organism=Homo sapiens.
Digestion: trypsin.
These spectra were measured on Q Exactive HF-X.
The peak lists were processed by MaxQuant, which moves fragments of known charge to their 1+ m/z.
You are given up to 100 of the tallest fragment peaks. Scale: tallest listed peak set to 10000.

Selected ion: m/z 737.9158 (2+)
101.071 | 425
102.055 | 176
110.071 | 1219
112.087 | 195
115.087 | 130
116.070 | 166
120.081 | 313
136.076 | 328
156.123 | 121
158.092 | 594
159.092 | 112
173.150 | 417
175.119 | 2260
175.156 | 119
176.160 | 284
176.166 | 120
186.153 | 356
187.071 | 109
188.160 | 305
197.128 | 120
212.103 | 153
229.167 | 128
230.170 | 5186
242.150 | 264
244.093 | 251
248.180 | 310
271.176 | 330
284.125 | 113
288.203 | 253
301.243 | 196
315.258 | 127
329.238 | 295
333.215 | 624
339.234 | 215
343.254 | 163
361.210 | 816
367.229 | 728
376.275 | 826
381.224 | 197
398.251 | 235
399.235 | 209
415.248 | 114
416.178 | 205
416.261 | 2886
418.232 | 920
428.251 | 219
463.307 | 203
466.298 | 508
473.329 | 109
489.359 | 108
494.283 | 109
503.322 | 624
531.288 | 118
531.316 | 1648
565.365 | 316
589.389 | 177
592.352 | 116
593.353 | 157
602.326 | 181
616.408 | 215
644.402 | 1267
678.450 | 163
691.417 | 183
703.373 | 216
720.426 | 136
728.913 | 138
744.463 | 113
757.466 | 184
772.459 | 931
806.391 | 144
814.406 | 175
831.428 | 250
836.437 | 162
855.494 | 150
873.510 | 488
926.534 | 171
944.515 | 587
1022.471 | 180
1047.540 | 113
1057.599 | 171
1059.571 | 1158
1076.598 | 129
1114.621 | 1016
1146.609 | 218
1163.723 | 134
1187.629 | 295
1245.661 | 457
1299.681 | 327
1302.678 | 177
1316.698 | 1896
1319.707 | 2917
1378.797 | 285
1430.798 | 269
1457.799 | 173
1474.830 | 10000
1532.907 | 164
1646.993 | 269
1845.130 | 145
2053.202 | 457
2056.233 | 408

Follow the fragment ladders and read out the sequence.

With m/z 737.9158 and charge 2+, the precursor has a neutral mass of 1473.817 Da.

y ladder, starting at 19.018 for water plus a proton, read from the C-terminus:
y1 175.119: +156.101 = R
y2 288.203: +113.084 = L/I
y3 416.261: +128.058 = Q
y4 531.288: +115.027 = D
y5 602.326: +71.038 = A
y6 703.373: +101.047 = T
y7 831.428: +128.055 = Q
y8 944.515: +113.087 = L/I
y9 1057.599: +113.084 = L/I
y10 1114.621: +57.022 = G
Subtracting the last y ion from MH+: 360.20 = M with the terminal +229.16

b ladder, starting at 1.007 for a proton, read from the N-terminus:
b1 361.210: +360.203 = M with the terminal +229.16
b2 418.232: +57.022 = G
b3 531.316: +113.084 = L/I
b4 644.402: +113.086 = L/I
b5 772.459: +128.057 = Q
b6 873.510: +101.051 = T
b(n) 1059.571: +186.061 = a gap that may be W, or A + D, or E + G (this step gives no order)
b(n) 1187.629: +128.058 = Q
From: last b ion; to: whole peptide (MH+ - H2O); difference: 269.18 = a gap that may be L/I + R (this step gives no order)

The peptide assignment is (+229.16)-MGLIQTADQLR, for which the calculated mass is 1473.818 Da. Caveat: nothing in these steps tells L from I.

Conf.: 99%
Peak identities: Q immonium (101.071); R-NH3 immonium (112.087); y1-NH3 (158.092); y1 (175.119); tag ion (230.170); y2-NH3 (271.176); y2 (288.203); a1 (333.215); b1 (361.210); y3-H2O (398.251); y3-NH3 (399.235); int(QTAD) (416.178); y3 (416.261); b2 (418.232); a3 (503.322); y4 (531.288); b3 (531.316); y5 (602.326); a4 (616.408); b4 (644.402); y6 (703.373); precursor-H2O^2+ (728.913); a5 (744.463); b5 (772.459); y7-NH3 (814.406); y7 (831.428); b6-H2O (855.494); b6 (873.510); b7-H2O (926.534); y8 (944.515); y9 (1057.599); b8 (1059.571); y10 (1114.621); b9 (1187.629); precursor (1474.830)